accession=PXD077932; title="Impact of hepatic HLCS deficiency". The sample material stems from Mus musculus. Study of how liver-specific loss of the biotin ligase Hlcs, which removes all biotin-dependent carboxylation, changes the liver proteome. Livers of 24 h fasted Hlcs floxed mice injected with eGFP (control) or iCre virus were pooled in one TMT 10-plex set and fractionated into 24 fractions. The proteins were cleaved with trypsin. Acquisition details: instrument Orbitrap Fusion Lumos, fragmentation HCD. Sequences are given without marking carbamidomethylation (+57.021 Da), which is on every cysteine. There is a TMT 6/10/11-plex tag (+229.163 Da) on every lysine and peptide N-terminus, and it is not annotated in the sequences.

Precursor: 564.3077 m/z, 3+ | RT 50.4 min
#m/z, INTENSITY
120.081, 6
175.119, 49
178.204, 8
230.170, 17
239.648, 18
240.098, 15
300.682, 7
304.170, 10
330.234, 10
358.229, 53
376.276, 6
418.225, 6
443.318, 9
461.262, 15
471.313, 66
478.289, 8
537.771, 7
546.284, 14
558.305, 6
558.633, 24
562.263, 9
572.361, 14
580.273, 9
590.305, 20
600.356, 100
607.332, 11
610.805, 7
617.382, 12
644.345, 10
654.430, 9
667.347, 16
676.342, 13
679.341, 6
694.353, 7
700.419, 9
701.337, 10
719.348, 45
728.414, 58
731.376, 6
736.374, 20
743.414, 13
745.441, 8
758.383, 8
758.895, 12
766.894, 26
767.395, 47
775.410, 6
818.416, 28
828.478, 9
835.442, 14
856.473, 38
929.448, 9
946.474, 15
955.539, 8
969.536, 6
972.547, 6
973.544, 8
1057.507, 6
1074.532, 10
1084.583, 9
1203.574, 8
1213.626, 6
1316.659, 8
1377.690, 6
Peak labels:
  175.119 y1
  478.289 y3
  239.648 y3++
  607.332 y4
  304.170 y4++
  736.374 y5
  835.442 y6
  418.225 y6++
  546.284 y8++
  610.805 y9++
  667.347 y10++
  358.229 b1
  471.313 b2
  600.356 b3
  728.414 b4
  856.473 b5
  955.539 b6
  1084.583 b7
  1213.626 b8
  758.895 b10++
  461.262 y3-NH3
  590.305 y4-NH3
  719.348 y5-NH3
  818.416 y6-NH3
  946.474 y7-NH3
  1074.532 y8-NH3
  537.771 y8-NH3++
  1203.574 y9-NH3
  1316.659 y10-NH3
  330.234 a1
  443.318 a2
  572.361 a3
  700.419 a4
  828.478 a5
  558.305 p-H2O+++
  558.633 p-NH3+++
  562.263 internal EEFR
  120.081 imm(F)
  230.170 intact tag
Match: QLEQQVEEFRR (confidence 0.99)
Modifications: only the fixed ones | Calculated mass: 1689.9001 Da | Mass error: +0.7 ppm | Intensity explained: 75% | Bond coverage: 9 of 10 | Protein match: Apolipoprotein A-IV (Apoa4, P06728) | Species: Mus musculus